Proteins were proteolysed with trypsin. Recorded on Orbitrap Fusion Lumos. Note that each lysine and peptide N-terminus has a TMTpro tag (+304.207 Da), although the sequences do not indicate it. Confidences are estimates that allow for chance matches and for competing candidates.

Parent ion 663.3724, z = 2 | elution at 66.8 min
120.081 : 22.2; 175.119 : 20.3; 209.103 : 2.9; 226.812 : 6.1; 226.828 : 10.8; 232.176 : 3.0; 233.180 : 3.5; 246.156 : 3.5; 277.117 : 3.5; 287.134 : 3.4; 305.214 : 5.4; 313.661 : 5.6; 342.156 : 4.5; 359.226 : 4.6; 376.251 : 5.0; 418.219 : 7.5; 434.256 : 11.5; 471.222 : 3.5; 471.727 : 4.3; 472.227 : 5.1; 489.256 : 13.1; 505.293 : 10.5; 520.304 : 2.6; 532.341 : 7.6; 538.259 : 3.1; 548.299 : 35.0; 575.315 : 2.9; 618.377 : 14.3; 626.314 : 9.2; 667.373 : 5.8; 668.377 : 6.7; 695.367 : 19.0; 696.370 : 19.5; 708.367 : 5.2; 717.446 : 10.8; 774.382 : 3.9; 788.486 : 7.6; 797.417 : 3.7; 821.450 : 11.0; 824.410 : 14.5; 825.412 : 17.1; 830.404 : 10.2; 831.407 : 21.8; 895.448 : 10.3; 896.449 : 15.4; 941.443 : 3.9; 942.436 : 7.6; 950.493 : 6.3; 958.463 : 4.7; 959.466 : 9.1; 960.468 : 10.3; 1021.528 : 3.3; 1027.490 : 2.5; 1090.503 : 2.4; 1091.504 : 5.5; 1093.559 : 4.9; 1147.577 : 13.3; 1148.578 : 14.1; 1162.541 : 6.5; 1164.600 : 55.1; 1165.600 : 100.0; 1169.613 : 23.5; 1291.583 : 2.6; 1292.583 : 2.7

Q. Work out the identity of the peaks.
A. 175.119 (y1), 538.259 (y4), 708.367 (y6), 821.450 (y7), 950.493 (y8), 376.251 (b1), 505.293 (b2), 618.377 (b3), 717.446 (b4), 788.486 (b5), 287.134 (y2-NH3), 120.081 (immonium F), 305.214 (whole tag)

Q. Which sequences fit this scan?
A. AEIVASFER
Confidence: 99%
Could also be: none in contention
Likely interfering peptide: ENFEAMQGFHAGWR (3+), giving 418.219 (y3), 489.256 (y4), 548.299 (b2), 626.314 (y5), 695.367 (b3), 824.410 (b4), 830.404 (y7), 895.448 (b5), 958.463 (y8)